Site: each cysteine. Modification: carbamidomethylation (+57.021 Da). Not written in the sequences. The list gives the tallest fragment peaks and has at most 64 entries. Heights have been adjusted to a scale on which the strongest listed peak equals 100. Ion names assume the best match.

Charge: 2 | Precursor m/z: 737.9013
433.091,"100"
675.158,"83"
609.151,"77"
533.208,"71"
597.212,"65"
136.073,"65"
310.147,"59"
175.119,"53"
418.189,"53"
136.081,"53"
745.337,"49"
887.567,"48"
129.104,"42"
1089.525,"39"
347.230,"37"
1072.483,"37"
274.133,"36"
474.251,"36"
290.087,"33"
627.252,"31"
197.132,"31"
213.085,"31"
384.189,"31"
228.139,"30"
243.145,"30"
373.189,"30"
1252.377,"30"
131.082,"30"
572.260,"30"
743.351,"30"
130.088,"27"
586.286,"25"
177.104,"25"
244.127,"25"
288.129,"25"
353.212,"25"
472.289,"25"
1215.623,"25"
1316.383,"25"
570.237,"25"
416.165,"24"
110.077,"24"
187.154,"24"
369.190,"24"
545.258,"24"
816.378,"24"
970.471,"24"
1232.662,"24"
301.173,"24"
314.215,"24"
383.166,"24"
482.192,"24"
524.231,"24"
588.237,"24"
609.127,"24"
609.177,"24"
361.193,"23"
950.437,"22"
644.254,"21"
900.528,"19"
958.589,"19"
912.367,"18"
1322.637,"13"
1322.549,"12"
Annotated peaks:
y3 +SLK 347.230
y8 887.567
y9 +A 958.589
y11 +CN 1232.662
b5 588.237
b11 1215.623
y1-H2O 129.104
y1-NH3 130.088
b5-H2O 570.237
First choice: ELCNALADKISLK, probable
Elemental formula: C63H111N17O21S
Calculated monoisotopic mass: 1473.7861 Da
Matched intensity: 13%
Protein: Unconventional myosin-VIIa (Myo7a, P97479)
Location: 1282-1294
Species: Mus musculus

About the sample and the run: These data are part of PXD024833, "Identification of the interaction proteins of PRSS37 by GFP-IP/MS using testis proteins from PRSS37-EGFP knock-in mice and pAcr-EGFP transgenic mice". Species of origin: Mus musculus. The sample: material: testis; genotype: PRSS37-EGFP knock-in heterozygous; extract: anti-GFP immunoprecipitation. enzyme=trypsin. The measurements were made on TripleTOF 5600.